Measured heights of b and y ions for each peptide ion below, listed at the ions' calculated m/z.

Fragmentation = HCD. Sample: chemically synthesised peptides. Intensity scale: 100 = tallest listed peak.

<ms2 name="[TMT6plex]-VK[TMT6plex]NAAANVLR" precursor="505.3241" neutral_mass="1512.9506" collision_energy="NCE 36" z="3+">
<mz>175.119 288.203 329.239 343.752 387.271 400.773 436.292 471.810 501.314 507.329 564.351 572.352 593.367 613.885 643.389 670.427 714.426 800.539 828.469 942.614 1013.651 1127.694 1185.727</mz>
<intensity>33 2 5 3 2 9 10 21 2 32 100 7 19 22 13 12 8 1 10 2 2 6 3</intensity>
<assignment>"y1+" "y2+" "b1+" "b2++" "y3+" "b3++" "b4++" "b5++" "y4+" "b6++" "b7++" "y5+" "y9++" "b8++" "y6+" "b9++" "y7+" "b3+" "y8+" "b5+" "b6+" "b7+" "y9+"</assignment>
</ms2>

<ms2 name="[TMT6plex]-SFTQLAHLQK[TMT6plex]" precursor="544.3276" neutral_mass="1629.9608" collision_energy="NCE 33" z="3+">
<mz>317.202 376.276 377.742 413.261 464.271 469.803 504.334 507.782 564.324 565.318 617.418 628.353 693.377 754.477 806.461 825.514 877.498</mz>
<intensity>5 44 54 11 7 3 100 44 14 16 83 6 56 27 33 9 73</intensity>
<assignment>"b1+" "y1+" "y4++" "y5++" "b2+" "y6++" "y2+" "b7++" "b8++" "b3+" "y3+" "b9++" "b4+" "y4+" "b5+" "y5+" "b6+"</assignment>
</ms2>

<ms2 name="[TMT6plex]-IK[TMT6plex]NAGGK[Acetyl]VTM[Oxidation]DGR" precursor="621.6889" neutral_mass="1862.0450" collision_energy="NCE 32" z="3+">
<mz>175.119 232.140 343.254 347.167 350.760 407.781 443.300 471.810 500.321 585.374 595.250 634.908 685.432 694.319 758.950 760.906 816.463 844.974 921.446 978.467 1049.504 1169.741</mz>
<intensity>6 100 7 3 7 9 15 8 4 38 4 26 14 2 2 3 23 4 1 3 1 1</intensity>
<assignment>"y1+" "y2+" "b1+" "y3+" "b2++" "b3++" "b4++" "b5++" "b6++" "b7++" "y5+" "b8++" "b9++" "y6+" "b10++" "y12++" "b11++" "b12++" "y8+" "y9+" "y10+" "b7+"</assignment>
</ms2>

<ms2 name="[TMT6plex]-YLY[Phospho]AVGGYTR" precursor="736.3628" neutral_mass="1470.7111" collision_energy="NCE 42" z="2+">
<mz>175.119 276.167 393.234 439.230 496.251 506.318 553.273 652.341 723.378 749.347 820.384 919.453 966.408 976.474 1033.496 1079.492 1196.559 1297.607</mz>
<intensity>93 23 100 11 19 54 37 13 16 43 47 13 8 10 14 11 2 8</intensity>
<assignment>"y1+" "y2+" "b1+" "y3+" "y4+" "b2+" "y5+" "y6+" "y7+" "b3+" "b4+" "b5+" "y8+" "b6+" "b7+" "y9+" "b8+" "b9+"</assignment>
</ms2>